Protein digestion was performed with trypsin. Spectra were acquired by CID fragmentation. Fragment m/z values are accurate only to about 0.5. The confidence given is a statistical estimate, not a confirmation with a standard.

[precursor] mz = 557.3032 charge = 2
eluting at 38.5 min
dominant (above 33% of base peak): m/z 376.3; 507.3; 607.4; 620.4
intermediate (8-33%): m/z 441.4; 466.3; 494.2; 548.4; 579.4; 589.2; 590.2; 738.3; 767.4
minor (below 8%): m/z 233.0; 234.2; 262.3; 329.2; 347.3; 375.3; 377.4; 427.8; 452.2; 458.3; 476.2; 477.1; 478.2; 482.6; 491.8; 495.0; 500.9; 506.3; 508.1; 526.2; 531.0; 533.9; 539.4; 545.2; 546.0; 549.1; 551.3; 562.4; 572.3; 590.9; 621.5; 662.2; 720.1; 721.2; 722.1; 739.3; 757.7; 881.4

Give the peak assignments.
b2 (233.0); b3-H2O (329.2); b3 (347.3); y1 (376.3); y1 iso1 (377.4); y5(2+) (441.4); a4 (466.3); b4-NH3 (477.1); b4-NH3 iso1 (478.2); y6(2+) (491.8); b4 (494.2); y2 (507.3); y2 iso1 (508.1); precursor-H2O(2+) (548.4); b5-H2O (589.2); b5-NH3 (590.2); b5 (607.4); y3 (620.4); y3 iso1 (621.5); b6-NH3 (721.2); b6-NH3 iso1 (722.1); b6 (738.3); b6 iso1 (739.3); y4 (767.4); y5 (881.4)

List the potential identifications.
{"MTNFIMK[TMT6plex]": "almost certain"}

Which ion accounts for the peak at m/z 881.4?
m/z 881.4: y5, the last 5 residues (NFIMK), charge 1+.

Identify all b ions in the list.
b2, b3, b4, b5 and b6.

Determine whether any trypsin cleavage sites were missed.
It has none.

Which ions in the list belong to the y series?
y1, y2, y3, y4, y5 and y6.